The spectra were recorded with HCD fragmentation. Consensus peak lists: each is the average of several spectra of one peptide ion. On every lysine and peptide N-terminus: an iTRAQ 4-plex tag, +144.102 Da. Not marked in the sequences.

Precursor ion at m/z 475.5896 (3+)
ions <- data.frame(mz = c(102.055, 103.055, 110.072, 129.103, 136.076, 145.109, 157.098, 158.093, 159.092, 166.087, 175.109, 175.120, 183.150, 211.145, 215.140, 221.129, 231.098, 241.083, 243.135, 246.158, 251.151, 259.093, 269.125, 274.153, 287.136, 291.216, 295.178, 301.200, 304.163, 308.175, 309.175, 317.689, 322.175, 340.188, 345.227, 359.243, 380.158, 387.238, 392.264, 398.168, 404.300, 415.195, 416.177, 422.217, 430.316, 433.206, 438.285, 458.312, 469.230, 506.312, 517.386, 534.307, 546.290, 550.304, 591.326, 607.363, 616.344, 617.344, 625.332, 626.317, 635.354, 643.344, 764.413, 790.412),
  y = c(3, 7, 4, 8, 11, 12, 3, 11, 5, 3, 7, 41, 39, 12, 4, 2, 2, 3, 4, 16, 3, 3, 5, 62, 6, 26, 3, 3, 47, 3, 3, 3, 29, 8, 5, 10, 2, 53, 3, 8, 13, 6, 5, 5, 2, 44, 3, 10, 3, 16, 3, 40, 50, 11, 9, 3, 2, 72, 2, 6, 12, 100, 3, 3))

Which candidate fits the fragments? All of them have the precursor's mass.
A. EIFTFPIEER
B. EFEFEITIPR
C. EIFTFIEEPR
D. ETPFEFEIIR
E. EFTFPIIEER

A = EIFTFPIEER. Matches (b and y ions) = 11 for A, 2 for B, 8 for C, 2 for D and 5 for E.

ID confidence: near certain, 99%
Peak labels:
imm. E 102.055
whole tag 145.109
y1-17 158.093
y1 175.120
internal PI-28 183.150
internal PI 211.145
internal IE-28 215.140
internal EE-28 231.098
internal EE-18 241.083
internal IE 243.135
a1 246.158
internal EE 259.093
b1 274.153
y2-17 287.136
y2 304.163
y5^2 322.175
internal PIE 340.188
a2 359.243
b2 387.238
y3-18 415.195
y3-17 416.177
y3 433.206
internal PIEE 469.230
a3 506.312
b3 534.307
y4 546.290
a4 607.363
b4-18 617.344
y5-18 625.332
y5-17 626.317
b4 635.354
y5 643.344
b5-18 764.413
y6 790.412